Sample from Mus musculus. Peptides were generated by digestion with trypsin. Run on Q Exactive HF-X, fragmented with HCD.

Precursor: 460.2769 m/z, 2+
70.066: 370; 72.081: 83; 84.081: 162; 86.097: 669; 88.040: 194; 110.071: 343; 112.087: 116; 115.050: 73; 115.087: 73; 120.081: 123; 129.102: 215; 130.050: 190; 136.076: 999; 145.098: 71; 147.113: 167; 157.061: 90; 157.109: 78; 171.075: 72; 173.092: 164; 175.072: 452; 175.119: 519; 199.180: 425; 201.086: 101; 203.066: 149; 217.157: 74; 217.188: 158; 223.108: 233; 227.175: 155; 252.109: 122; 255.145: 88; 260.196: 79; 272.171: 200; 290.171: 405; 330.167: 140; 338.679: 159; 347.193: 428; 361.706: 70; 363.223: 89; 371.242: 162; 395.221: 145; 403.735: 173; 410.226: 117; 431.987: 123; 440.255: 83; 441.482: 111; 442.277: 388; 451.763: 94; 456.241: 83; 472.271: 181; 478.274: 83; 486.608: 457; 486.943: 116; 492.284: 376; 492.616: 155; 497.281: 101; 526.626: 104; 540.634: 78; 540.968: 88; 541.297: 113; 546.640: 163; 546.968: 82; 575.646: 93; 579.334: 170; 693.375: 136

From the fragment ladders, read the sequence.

The precursor's neutral mass is 918.539 Da, given m/z 460.2769 and charge 2+.

y ladder (C-terminus first), start = water + proton (19.018):
y1 175.119: +156.101 = R
y2 272.171: +97.052 = P
y3 371.242: +99.071 = V
y4 442.277: +71.035 = A
y5 579.334: +137.057 = H
y6 693.375: +114.041 = N
Difference between MH+ and the last y ion: 226.17 = tentatively L/I + L/I

b-ion series, N-terminus onward, starting at 1.007 (a proton):
b2 227.175: +226.168 = tentatively L/I + L/I
b4 478.274: +251.099 = a gap consistent with H + N

The steps fix [226.168 Da]NHAVPR, where a mass stands for residues that they leave open.

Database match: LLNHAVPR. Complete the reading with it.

226.168: LL, 226.168 by calculation
The whole peptide comes to 918.540 Da, against 918.539 measured.

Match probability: 99%
Ion assignments: immonium P (70.066); immonium V (72.081); immonium L/I (86.097); immonium H (110.071); immonium R-NH3 (112.087); y1-H2O (157.109); y1 (175.119); a2 (199.180); b2 (227.175); NH internal (252.109); y2-NH3 (255.145); y2 (272.171); y5++ (290.171); y6-NH3++ (338.679); y6++ (347.193); y3 (371.242); y7-NH3++ (395.221); y7++ (403.735); y4 (442.277); p-NH3++ (451.763); b4 (478.274); y5 (579.334); y6 (693.375)